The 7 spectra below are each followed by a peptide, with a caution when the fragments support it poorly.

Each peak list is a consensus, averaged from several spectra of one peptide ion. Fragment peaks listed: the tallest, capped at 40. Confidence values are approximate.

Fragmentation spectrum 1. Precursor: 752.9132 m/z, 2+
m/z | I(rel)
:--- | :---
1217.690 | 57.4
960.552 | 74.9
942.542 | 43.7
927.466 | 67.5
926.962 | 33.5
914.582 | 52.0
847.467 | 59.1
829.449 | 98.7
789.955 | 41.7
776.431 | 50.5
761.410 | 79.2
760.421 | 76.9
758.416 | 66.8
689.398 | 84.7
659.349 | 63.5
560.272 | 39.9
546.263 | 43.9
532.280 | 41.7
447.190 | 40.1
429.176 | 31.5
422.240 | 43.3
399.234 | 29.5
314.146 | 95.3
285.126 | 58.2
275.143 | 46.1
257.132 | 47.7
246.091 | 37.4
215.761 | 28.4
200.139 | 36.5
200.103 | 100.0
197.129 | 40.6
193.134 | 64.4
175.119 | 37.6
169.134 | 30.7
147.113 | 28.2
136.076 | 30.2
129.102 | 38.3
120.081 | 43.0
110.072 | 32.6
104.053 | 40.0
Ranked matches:
- [+43.0058]-MISGILASPGIAFGK (confidence 99%)
Elemental formula: C68H113N17O19S | Monoisotopic mass: 1503.8119 Da | Intensity explained: 35%
Fragment annotation: immonium M = 104.05, immonium F = 120.08, y1-H2O+ = 129.10, y1+ = 147.11, y4+ = 422.24, y7+ = 689.40, y8-H2O+ = 758.42, y8+ = 776.43, y9-H2O+ = 829.45, y9+ = 847.47, y10-H2O+ = 942.54, y10+ = 960.55, y13+ = 1217.69

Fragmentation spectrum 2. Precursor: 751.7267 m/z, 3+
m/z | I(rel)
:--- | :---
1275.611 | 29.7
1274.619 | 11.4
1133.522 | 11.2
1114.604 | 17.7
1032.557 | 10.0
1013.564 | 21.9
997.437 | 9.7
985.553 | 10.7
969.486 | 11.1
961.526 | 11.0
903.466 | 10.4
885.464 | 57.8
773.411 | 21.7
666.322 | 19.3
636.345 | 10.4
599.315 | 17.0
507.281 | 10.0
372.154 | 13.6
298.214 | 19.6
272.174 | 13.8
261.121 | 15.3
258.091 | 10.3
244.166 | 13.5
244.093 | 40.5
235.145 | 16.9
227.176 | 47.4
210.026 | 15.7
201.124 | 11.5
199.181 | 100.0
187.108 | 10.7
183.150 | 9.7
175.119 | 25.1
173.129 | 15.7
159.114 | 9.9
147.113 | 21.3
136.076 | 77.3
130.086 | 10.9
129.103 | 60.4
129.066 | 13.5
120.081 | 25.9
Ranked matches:
- AGDQIQSGVDAAI[+14.0157]KPGNTLPMR (confidence 90%)
Elemental formula: C95H161N29O32S | Monoisotopic mass: 2252.1583 Da | Intensity explained: 21%
Fragment annotation: b2+ = 129.07, y1+ = 175.12, b3+ = 244.09, b4+ = 372.15, y9++ = 507.28, y8+ = 885.46, y9+ = 1013.56

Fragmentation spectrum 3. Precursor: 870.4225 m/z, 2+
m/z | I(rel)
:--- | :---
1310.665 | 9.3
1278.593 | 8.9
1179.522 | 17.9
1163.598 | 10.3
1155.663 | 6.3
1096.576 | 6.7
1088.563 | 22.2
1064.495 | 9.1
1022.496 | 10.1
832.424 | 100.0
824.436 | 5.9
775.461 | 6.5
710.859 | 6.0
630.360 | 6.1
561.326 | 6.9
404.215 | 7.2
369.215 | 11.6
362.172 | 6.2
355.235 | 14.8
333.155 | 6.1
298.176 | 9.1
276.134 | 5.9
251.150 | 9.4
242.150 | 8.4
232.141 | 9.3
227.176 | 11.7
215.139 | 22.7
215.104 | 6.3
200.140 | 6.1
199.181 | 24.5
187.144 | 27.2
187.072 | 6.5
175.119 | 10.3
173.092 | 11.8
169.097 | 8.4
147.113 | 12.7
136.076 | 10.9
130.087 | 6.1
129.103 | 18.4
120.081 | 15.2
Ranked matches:
- TLTAVDC[+57.0215]CLM[+15.9949]VIDAAK (confidence 60%)
Fragment annotation: y1-H2O+ = 129.10, y1-NH3+ = 130.09, y1+ = 147.11, a2+ = 187.14, y2-H2O+ = 200.14, b2+ = 215.14, b3-H2O+ = 298.18, b4-H2O+ = 369.22, y4+ = 404.22

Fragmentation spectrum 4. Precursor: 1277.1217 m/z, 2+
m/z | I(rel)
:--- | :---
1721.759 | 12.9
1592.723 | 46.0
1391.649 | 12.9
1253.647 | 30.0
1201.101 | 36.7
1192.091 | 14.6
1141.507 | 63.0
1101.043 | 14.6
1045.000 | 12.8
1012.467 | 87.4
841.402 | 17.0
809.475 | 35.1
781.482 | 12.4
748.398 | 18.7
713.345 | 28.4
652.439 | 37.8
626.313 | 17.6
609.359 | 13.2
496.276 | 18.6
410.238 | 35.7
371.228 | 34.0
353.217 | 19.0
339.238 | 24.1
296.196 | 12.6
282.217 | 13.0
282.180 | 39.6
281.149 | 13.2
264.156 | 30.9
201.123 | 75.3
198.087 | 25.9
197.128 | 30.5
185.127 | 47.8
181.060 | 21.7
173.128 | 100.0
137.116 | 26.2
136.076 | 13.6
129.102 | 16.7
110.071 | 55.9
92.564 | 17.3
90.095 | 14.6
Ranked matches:
- SIIGLM[+57.0215]IESNIHEGNQSSEQPR[+57.0215] (confidence 50%)
- SIIGLMIESNIH[+57.0215]EGNQSSEQPR[+57.0215] (confidence 5%)
Fragment annotation, taking the likeliest candidate: immonium H = 110.07, a2+ = 173.13, b2+ = 201.12, b3-H2O+ = 296.20, b4-H2O+ = 353.22, b4+ = 371.23

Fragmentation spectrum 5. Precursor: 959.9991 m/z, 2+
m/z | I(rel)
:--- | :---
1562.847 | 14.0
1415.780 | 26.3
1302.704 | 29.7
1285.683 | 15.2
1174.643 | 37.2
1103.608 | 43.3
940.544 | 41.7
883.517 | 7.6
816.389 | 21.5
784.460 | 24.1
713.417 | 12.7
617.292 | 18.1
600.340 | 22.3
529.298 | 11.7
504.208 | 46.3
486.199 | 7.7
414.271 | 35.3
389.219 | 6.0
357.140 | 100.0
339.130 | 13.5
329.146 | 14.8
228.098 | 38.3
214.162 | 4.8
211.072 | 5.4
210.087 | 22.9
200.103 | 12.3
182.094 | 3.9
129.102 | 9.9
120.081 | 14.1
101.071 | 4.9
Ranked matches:
- [+42.0106]-NAEFLQAYGVAIADGPLK (confidence 99%)
Elemental formula: C88H135N21O27 | Monoisotopic mass: 1917.9836 Da | Intensity explained: 99%
Fragment annotation: immonium Q = 101.07, immonium F = 120.08, y1-H2O+ = 129.10, a2+ = 200.10, b2-H2O+ = 210.09, b2-NH3+ = 211.07, b2+ = 228.10, a3+ = 329.15, b3-H2O+ = 339.13, b3+ = 357.14, int(FLQ) = 389.22, y4+ = 414.27, b4-H2O+ = 486.20, b4+ = 504.21, y5+ = 529.30, y6+ = 600.34, b5+ = 617.29, y7+ = 713.42, y8+ = 784.46, b7+ = 816.39, y9+ = 883.52, y10+ = 940.54, y11+ = 1103.61, y12+ = 1174.64, y13-NH3+ = 1285.68, y13+ = 1302.70, y14+ = 1415.78, y15+ = 1562.85

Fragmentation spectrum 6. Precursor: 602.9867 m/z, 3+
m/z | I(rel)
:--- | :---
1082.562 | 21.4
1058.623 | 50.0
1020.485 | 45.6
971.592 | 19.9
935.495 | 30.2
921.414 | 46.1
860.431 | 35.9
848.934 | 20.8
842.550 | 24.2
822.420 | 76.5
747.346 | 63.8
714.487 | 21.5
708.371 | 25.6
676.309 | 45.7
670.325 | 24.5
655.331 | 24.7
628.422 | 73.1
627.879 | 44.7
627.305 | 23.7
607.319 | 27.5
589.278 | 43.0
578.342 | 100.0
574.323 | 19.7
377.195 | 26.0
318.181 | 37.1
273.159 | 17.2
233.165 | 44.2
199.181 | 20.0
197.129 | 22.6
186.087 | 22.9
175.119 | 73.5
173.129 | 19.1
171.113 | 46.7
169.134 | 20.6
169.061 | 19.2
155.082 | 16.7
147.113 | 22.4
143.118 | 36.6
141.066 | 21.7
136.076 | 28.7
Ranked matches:
- LGLSQPGNGSLLATHADR (confidence 60%)
Fragment annotation: a2+ = 143.12, b2+ = 171.11, y1+ = 175.12, b6-H2O+ = 578.34, y6+ = 670.33

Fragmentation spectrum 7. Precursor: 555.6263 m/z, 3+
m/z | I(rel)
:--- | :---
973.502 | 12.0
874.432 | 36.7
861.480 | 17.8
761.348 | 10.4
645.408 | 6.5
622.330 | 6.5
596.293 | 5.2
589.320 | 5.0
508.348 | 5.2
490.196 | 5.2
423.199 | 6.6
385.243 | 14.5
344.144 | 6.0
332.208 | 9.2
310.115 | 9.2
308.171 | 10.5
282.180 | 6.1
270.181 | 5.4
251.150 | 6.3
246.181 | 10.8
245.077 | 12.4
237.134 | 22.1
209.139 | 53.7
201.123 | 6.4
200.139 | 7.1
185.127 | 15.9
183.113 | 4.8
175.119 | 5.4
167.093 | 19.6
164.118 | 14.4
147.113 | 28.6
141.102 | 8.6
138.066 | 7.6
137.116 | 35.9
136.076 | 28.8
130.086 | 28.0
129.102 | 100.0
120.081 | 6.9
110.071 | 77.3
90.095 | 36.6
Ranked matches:
- AKLH[+57.0215]DYYKDEVVK (confidence 60%)
- AKLHDYYK[+57.0215]DEVVK (confidence 15%)
- AKLHD[+57.0215]YYKDEVVK (confidence 15%)
- AK[+57.0215]LHDYYKDEVVK (confidence 5%)
Fragment annotation, taking the likeliest candidate: immonium H = 110.07, y1-H2O+ = 129.10, y1-NH3+ = 130.09, immonium Y = 136.08, y1+ = 147.11, b2-NH3+ = 183.11, b2+ = 200.14, y2+ = 246.18, int(DEV) = 344.14, int(LH[+57.0215]D) = 423.20, y5+ = 589.32, b9++ = 596.29, b5+ = 622.33

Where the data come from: In terms of species, the sample is from Escherichia coli. Fragmentation = HCD.